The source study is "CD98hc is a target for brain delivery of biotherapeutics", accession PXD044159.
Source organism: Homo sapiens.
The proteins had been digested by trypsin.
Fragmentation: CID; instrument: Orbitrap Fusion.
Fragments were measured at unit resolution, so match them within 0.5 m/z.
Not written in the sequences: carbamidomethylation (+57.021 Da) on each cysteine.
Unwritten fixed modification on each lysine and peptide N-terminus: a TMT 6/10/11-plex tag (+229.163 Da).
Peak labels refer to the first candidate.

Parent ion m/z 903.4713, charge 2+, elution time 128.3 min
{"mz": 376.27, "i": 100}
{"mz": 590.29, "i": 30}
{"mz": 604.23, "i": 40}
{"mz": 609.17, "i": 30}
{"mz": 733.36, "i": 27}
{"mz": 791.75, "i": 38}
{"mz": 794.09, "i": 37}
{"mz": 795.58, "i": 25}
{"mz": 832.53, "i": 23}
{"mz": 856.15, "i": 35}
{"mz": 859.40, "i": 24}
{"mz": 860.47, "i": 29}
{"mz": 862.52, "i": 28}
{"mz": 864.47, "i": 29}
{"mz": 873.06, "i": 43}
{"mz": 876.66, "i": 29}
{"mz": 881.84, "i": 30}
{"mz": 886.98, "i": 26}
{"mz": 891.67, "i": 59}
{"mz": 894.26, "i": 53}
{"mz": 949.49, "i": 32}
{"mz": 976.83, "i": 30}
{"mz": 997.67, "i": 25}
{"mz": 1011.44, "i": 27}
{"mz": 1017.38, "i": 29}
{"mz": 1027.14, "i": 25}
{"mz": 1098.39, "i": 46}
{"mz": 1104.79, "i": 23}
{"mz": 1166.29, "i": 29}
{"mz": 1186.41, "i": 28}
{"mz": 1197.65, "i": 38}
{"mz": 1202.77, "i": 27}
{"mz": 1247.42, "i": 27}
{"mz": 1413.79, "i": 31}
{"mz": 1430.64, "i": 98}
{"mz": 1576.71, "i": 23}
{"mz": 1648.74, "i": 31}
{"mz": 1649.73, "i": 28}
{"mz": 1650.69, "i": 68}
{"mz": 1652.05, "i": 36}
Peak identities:
y1: 376.27
y3: 604.23
b3: 609.17
y4: 733.36
b5: 795.58
y5: 864.47
precursor-18^2: 894.26
y6: 1011.44
y7: 1098.39
y8: 1197.65
b8: 1202.77
y10: 1413.79
b10: 1430.64
First choice: YSEVSFMELDK
Match confidence: 0.99
Chemical formula: C76[13C]8H130N14[15N]2O25S
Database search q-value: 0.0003
Protein: Nuclear receptor-binding protein 2 (NRBP2, Q9NSY0)
Neutral mass: 1804.928 Da